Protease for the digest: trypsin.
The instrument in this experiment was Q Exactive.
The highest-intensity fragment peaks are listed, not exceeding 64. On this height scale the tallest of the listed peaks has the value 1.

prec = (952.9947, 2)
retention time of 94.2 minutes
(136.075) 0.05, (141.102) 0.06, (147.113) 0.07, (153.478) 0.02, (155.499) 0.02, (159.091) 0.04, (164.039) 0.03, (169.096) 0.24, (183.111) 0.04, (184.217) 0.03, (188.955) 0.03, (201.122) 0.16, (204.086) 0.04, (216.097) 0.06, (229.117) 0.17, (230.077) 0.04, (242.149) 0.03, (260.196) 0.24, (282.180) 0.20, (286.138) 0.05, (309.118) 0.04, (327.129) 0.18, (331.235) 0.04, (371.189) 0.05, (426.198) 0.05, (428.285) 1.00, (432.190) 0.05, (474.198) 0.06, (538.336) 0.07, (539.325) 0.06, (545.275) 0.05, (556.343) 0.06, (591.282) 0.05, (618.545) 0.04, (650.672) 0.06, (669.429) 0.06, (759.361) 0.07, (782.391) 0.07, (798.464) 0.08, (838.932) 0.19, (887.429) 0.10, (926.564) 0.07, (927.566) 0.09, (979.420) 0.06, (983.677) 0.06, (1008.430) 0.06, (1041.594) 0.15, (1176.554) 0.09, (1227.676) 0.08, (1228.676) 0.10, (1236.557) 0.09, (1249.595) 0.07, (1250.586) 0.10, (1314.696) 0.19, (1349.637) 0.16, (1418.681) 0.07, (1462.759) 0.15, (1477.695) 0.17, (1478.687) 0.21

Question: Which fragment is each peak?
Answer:
147.113: y1 +K
260.196: y2 +L
331.235: y3 +A
428.285: y4 +P
556.343: y5 +Q
669.429: y6 +L
798.464: y7 +E
926.564: y8 +K
1041.594: y9 +D
1227.676: y10 +W
1314.696: y11 +S
838.932: y15++
229.117: b2 +VE
286.138: b3 +G
591.282: b6 +GTF
979.420: b9 +SWD
1236.557: b11 +KE
1349.637: b12 +L
1477.695: b13 +Q
539.325: y5-NH3
426.198: b5-H2O
201.122: a2
141.102: int. PA-CO
169.096: int. PA
216.097: int. GGT
242.149: int. LQ
282.180: int. PAL
371.189: int. ELQ
159.091: immonium W
1228.676: y10 iso1
1478.687: b13 iso1

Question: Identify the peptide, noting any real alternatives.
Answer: VEGGTFSWDKELQPALK
Match probability: 0.99

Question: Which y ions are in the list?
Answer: y1, y2, y3, y4, y5, y6, y7, y8, y9, y10, y11 and y15.

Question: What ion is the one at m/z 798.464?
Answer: It is y7 at m/z 798.464: the last 7 residues (ELQPALK), charge 1+.